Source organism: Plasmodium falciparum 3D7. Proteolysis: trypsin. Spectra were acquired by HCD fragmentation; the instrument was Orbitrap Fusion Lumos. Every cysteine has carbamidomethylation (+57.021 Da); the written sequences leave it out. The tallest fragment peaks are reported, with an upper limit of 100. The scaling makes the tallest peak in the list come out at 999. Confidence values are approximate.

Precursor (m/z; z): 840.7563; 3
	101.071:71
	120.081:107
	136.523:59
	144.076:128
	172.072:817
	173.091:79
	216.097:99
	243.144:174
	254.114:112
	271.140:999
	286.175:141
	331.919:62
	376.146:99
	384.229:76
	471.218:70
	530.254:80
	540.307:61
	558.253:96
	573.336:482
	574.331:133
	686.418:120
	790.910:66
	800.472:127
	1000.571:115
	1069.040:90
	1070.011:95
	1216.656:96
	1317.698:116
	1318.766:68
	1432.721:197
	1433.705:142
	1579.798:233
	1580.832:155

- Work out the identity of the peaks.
  imm. Q = 101.07 | imm. F = 120.08 | a2 = 144.08 | b2 = 172.07 | int. SQ = 216.10 | a3 = 243.14 | b3-NH3 = 254.11 | b3 = 271.14 | b4 = 384.23 | int. QENV = 471.22 | y5 = 573.34 | y6 = 686.42 | y7 = 800.47 | y9 = 1000.57 | y19^2 = 1069.04 | y11 = 1216.66 | y12 = 1317.70 | y13 = 1432.72 | y14 = 1579.80

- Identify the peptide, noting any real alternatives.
  NGVISQENVFDTSESLNLPSNKK (0.99)

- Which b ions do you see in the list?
  b2, b3 and b4.

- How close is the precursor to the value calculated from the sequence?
  The m/z calculates to 840.7574, so the error is -1.3 ppm.

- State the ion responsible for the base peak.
  Ion b3 is the peak at m/z 271.140: the first 3 residues (NGV), charge 1+.

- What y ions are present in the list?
  y5, y6, y7, y9, y11, y12, y13, y14 and y19.